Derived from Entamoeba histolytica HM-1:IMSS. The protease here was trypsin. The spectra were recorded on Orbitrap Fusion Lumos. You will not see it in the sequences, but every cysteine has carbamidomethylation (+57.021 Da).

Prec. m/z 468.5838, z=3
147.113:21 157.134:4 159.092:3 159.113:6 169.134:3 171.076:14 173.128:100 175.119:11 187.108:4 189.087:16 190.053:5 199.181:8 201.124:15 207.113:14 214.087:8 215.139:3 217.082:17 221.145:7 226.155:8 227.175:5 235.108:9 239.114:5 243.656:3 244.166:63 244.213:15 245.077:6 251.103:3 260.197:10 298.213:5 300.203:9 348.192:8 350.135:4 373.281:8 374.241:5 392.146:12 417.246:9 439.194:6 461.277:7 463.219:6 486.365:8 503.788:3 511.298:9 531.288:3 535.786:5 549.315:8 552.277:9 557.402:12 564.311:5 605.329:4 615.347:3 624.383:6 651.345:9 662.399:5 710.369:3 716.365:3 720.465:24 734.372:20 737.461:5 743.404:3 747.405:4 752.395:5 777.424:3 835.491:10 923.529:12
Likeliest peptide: VSFM(ox)GEILHNIK, 0.90
Mods: oxidation on M4
Mass error: +1.2 ppm
Cleavages seen: 9 of 11
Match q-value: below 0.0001
Precursor neutral mass: 1402.730 Da
Peak labels: 147.113 [y_1]; 159.113 [a_2]; 187.108 [b_2]; 260.197 [y_2]; 374.241 [y_3]; 503.788 [y_9-CH4SO++]; 511.298 [y_4]; 535.786 [y_9++]; 624.383 [y_5]; 716.365 [b_7-CH4SO]; 737.461 [y_6]; 923.529 [y_8]
Probable co-eluting peptide: TDYAILIK, charge 2, m/z 468.78; its peaks: 217.082 [b_2]; 373.281 [y_3]; 486.365 [y_4]; 557.402 [y_5]; 720.465 [y_6]; 835.491 [y_7]